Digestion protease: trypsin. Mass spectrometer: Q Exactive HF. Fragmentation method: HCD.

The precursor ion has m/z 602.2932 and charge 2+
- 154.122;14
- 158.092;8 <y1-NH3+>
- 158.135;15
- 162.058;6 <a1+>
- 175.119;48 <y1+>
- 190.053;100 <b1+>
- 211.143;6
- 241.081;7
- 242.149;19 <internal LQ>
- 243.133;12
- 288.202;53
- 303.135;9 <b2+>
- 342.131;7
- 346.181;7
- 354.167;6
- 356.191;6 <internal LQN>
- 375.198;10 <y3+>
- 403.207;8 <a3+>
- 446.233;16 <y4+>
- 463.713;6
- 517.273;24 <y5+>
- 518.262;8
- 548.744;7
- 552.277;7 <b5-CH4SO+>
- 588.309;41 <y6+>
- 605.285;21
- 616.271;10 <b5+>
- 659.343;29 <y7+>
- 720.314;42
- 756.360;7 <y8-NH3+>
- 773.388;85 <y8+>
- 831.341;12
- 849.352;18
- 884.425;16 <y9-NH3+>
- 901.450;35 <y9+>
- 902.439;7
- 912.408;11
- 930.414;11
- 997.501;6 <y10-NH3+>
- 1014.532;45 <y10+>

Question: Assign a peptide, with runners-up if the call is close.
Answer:
1. (ac)-M(ox)LQNAAAAAER [very high, 99%]

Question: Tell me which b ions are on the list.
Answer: b1, b2 and b5.

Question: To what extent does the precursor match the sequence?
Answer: Expected m/z 602.2930; deviation +0.4 ppm.

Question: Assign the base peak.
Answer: Assignment for m/z 190.053: b1+, i.e. the first residue (M), charge 1+.